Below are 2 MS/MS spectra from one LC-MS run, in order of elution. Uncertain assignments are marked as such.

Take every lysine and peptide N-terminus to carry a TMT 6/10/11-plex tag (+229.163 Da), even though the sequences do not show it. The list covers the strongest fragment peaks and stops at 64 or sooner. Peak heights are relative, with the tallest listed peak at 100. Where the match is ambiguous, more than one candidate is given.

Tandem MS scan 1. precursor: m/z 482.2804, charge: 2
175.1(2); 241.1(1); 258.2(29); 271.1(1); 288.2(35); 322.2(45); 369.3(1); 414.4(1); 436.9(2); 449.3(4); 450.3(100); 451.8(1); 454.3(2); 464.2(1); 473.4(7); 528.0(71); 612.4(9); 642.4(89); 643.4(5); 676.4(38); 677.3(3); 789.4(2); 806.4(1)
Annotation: no assignments
Suggested sequence: not identified

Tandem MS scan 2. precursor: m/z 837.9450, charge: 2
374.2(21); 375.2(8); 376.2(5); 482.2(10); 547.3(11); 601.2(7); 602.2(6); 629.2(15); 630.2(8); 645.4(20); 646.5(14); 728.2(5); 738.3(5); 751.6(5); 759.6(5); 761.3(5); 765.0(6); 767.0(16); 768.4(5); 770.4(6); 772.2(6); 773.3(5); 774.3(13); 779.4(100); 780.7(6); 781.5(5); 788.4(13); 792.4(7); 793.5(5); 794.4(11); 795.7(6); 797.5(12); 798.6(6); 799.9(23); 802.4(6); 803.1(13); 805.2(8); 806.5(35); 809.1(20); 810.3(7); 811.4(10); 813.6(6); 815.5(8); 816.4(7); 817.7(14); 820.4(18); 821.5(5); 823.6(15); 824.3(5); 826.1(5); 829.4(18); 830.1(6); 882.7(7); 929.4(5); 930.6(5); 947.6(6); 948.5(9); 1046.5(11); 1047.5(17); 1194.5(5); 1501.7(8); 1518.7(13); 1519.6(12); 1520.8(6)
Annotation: no assignments
Suggested sequence: none found

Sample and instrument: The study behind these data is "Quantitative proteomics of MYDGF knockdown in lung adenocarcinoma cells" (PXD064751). Taxon: Homo sapiens. Proteins were digested with trypsin. Acquisition details: instrument Orbitrap Fusion Lumos, fragmentation CID. Fragment masses are of low resolution, good to about 0.5 m/z.